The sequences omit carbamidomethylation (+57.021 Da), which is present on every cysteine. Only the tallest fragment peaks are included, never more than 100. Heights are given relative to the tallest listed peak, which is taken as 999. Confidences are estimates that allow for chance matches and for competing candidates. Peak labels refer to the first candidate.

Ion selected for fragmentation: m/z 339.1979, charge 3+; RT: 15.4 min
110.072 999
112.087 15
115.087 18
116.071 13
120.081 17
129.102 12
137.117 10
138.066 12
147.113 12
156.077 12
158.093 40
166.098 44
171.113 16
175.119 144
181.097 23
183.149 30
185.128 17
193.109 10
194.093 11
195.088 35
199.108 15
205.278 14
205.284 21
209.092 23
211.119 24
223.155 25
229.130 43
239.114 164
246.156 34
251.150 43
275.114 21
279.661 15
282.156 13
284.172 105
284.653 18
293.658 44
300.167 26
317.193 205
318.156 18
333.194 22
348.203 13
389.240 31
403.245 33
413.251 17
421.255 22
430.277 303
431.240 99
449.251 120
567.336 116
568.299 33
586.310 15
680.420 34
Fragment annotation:
- 175.119: y1 +R
- 246.156: y2 +A
- 317.193: y3 +A
- 430.277: y4 +L
- 567.336: y5 +H
- 284.172: y5++
- 680.420: y6 +L
- 389.240: y7++ +P
- 239.114: b2 +HT
- 449.251: b4 +PL
- 586.310: b5 +H
- 293.658: b5++
- 158.093: y1-NH3
- 229.130: y2-NH3
- 300.167: y3-NH3
- 413.251: y4-NH3
- 318.156: b3-H2O
- 431.240: b4-H2O
- 568.299: b5-H2O
- 284.653: b5-H2O++
- 211.119: a2
- 421.255: a4
- 333.194: prec-H2O+++
- 171.113: int(TP-CO)
- 181.097: int(TP-H2O)
- 185.128: int(LA)
- 199.108: int(TP)
- 223.155: int(LH-CO)
- 251.150: int(LH)
- 348.203: int(PLH)
- 110.072: imm. H
- 112.087: imm. R-NH3
Peptide call: HTPLHLAAR
Confidence: about even
Not ruled out: HTPLHIAAR, about even

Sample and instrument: The sample originates from Homo sapiens. Conditions of this sample: strain: HEK293; material: cells; method: SILAC labelling; fraction: 03. The protease here was trypsin. The fragments were produced by HCD.